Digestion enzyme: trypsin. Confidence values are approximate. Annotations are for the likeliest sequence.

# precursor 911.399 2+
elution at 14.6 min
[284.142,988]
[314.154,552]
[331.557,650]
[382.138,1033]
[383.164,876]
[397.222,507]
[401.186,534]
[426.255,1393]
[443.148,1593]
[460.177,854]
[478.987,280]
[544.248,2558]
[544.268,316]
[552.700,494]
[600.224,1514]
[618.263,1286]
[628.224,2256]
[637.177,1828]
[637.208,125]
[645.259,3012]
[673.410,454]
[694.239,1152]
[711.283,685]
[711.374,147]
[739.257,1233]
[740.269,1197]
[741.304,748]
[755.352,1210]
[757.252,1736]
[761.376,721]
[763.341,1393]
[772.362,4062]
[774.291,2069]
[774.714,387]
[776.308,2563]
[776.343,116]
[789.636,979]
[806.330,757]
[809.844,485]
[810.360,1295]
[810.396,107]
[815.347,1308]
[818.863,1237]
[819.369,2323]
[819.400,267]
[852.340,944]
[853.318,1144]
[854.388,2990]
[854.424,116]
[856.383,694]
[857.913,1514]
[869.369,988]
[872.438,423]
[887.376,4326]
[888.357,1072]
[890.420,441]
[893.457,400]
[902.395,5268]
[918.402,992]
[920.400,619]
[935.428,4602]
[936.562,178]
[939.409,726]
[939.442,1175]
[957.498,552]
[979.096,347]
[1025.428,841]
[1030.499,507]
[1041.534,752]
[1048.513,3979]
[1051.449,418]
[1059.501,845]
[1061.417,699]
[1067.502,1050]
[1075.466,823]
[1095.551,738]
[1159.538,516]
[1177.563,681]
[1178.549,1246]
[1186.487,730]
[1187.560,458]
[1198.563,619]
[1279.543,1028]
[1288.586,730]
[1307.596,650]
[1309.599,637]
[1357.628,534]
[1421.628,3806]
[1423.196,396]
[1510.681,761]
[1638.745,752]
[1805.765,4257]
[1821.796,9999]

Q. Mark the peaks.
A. 397.222 -> y3, 544.248 -> y4, 772.362 -> y6, 935.428 -> y7, 1048.513 -> y8, 1177.563 -> y9, 1421.628 -> y11, 818.863 -> y13++, 854.388 -> y14++, 645.259 -> b6, 774.291 -> b7, 887.376 -> b8, 755.352 -> y6-NH3, 918.402 -> y7-NH3, 1030.499 -> y8-H2O, 1159.538 -> y9-H2O, 1288.586 -> y10-H2O, 1357.628 -> y11-CH4SO, 809.844 -> y13-H2O++, 810.360 -> y13-NH3++, 383.164 -> b4-H2O, 628.224 -> b6-NH3, 757.252 -> b7-NH3, 869.369 -> b8-H2O, 902.395 -> parent-H2O++, 1821.796 -> parent, 819.369 -> y13++ iso1

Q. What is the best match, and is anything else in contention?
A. NAQSDEELYDIM[Oxidation]IHQ
How sure: 99%

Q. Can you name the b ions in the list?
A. b6, b7 and b8.

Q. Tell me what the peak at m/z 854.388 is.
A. m/z 854.388 is assigned as y14++, that is, the last 14 residues (AQSDEELYDIMIHQ), charge 2+.

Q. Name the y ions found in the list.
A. y3, y4, y6, y7, y8, y9, y11, y13 and y14.